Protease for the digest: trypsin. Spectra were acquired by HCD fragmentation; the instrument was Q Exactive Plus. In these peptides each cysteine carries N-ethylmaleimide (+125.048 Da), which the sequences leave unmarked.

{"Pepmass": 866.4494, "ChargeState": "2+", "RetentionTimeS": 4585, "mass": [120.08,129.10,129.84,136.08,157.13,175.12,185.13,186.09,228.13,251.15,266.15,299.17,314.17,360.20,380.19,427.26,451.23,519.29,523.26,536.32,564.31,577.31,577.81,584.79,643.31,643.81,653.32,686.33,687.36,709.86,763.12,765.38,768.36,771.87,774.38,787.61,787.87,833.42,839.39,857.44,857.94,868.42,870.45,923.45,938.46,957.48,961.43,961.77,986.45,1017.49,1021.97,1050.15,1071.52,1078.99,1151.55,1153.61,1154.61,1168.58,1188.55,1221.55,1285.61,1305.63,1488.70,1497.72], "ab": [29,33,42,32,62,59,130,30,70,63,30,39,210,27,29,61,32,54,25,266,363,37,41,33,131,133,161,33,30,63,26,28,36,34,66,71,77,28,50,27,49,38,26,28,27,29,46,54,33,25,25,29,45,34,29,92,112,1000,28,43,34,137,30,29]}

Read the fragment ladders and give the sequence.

With a charge of 2+, the precursor at m/z 866.4494 amounts to 1730.884 Da as a neutral molecule.

Here is the y series, read from the C-terminus and starting from water plus a proton (19.018):
y1 175.12: +156.10 = R
y3 360.20: +185.08 = possibly A + N, or G + Q
y4 523.26: +163.06 = Y
y5 686.33: +163.07 = Y
y7 870.45: +184.12 = possibly A + L/I
y8 957.48: +87.03 = S
y9 1071.52: +114.04 = N
y10 1168.58: +97.06 = P
y11 1305.63: +137.05 = H
Difference between MH+ and the last y ion: 426.26 = a gap that this step does not resolve

b ions in order from the N-terminus, measured from a proton (1.007):
b2 185.13: +184.12 = possibly A + L/I
b3 314.17: +129.04 = E
b4 427.26: +113.09 = L/I
b5 564.31: +137.05 = H

The steps fix [gap 184.12]ELHPNS[gap 184.12]YY[gap 185.08]R, where a mass stands for residues that they leave open. Read L as L or I.

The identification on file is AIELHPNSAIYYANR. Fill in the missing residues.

AI accounts for the 184.12 gap (calc. 184.121).
AI accounts for the 184.12 gap (calc. 184.121).
AN accounts for the 185.08 gap (calc. 185.080).
Peptide mass: 1730.874 Da (calculated).

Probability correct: 99%
Identified fragments: 136.08 (imm Y) | 157.13 (a(2)) | 175.12 (y(1)) | 185.13 (b(2)) | 186.09 (internal AN) | 251.15 (internal LH) | 314.17 (b(3)) | 360.20 (y(3)) | 380.19 (internal ELH) | 427.26 (b(4)) | 523.26 (y(4)) | 536.32 (a(5)) | 564.31 (b(5)) | 584.79 (y(10)++) | 653.32 (y(11)++) | 686.33 (y(5)) | 709.86 (y(12)++) | 765.38 (y(13)-H2O++) | 774.38 (y(13)++) | 857.44 (p-H2O++) | 857.94 (p-H2O++ 13C) | 870.45 (y(7)) | 957.48 (y(8)) | 1071.52 (y(9)) | 1151.55 (y(10)-NH3) | 1168.58 (y(10)) | 1305.63 (y(11))